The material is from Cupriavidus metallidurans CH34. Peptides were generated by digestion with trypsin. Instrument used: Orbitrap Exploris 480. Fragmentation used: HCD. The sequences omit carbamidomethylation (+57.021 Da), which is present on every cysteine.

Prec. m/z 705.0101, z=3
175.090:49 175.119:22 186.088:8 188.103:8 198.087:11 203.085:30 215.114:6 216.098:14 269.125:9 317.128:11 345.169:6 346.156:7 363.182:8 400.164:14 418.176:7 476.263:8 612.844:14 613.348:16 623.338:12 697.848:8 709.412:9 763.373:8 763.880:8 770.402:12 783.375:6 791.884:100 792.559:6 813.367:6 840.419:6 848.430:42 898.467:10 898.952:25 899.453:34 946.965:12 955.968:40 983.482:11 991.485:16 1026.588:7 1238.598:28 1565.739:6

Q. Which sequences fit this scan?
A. MANTIGMRPNEQFFLMGR (confidence 0.99)

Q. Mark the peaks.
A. 175.119 y1; 363.182 y3; 476.263 y4; 623.338 y5; 770.402 y6; 898.467 y7; 1238.598 y10; 697.848 y11^2; 763.373 y12^2; 791.884 y13^2; 848.430 y14^2; 898.952 y15^2; 955.968 y16^2; 991.485 y17^2; 203.085 b2; 317.128 b3; 418.176 b4; 215.114 y2-NH3; 345.169 y3-H2O; 346.156 y3-NH3; 1565.739 y13-NH3; 783.375 y13-NH3^2; 946.965 y16-H2O^2; 400.164 b4-H2O; 175.090 a2; 186.088 AN internal; 188.103 NT-CO internal; 198.087 NT-H2O internal; 216.098 NT internal; 763.880 y12^2+i; 899.453 y15^2+i